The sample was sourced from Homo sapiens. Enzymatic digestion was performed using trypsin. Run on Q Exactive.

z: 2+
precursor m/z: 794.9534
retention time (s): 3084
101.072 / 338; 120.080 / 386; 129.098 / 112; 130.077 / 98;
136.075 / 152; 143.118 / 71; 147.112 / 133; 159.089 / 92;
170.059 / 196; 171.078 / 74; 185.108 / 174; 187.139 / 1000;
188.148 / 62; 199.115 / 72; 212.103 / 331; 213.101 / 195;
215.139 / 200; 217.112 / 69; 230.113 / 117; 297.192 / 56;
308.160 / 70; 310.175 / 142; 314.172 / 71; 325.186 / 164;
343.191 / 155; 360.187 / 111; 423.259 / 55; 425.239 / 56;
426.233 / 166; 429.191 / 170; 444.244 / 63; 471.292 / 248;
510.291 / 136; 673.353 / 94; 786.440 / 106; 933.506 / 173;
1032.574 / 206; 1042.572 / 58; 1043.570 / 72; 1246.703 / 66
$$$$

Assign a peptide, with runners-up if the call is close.
TIQTIVFLYSLYK
Assignment confidence: 99%

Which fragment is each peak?
F immonium (120.080), Y immonium (136.075), y(1) (147.112), b(2) (215.139), y(2) (310.175), b(3)-18 (325.186), y(3) (423.259), b(4)-18 (426.233), b(4) (444.244), y(4) (510.291), y(5) (673.353), y(6) (786.440), y(7) (933.506), y(8) (1032.574), y(10) (1246.703)

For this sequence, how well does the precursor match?
The m/z should be 794.9529 in theory, so the error is +0.6 ppm.

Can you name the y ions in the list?
y1, y2, y3, y4, y5, y6, y7, y8 and y10.

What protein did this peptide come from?
Chromodomain-helicase-DNA-binding protein 3 (CHD3, Q12873), residues 768 to 780.

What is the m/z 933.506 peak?
m/z 933.506 is identified as y(7), representing the last 7 residues (FLYSLYK), charge 1+.